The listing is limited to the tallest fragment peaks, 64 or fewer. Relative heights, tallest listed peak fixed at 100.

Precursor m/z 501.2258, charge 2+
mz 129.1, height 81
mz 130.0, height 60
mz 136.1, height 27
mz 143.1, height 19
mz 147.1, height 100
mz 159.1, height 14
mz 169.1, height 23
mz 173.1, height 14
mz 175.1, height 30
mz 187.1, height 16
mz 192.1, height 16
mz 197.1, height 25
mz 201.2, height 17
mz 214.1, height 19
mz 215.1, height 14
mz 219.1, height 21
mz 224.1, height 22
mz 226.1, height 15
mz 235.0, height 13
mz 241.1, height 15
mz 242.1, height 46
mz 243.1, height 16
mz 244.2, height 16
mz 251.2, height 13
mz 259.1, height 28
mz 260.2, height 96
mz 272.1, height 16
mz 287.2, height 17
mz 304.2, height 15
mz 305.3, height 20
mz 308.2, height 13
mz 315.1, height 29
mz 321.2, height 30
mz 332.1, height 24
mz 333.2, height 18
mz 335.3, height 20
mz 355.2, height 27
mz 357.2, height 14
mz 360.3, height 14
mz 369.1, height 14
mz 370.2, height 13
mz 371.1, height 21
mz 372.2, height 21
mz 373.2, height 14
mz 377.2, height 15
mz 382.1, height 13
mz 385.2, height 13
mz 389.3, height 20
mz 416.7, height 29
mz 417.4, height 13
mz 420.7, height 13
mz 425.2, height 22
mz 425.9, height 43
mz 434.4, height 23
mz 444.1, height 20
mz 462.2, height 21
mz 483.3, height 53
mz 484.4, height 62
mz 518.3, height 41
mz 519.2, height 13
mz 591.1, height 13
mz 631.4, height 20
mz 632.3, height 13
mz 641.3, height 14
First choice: GNQAFGS[+79.9663]LK, probability 0.80; else something unlisted, probability 0.20
Neutral mass: 1000.437 Da
Interpreted peaks: y1-H2O 129.1 | y1 147.1 | y2-H2O 242.1 | y2 260.2 | a3 272.1 | b4 371.1 | y4 484.4 | b5 518.3 | b5 13C 519.2

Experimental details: Sample organism: Mus musculus. MS/MS acquired on Orbitrap Fusion Lumos. MS2 resolution: low (0.5 m/z tolerance).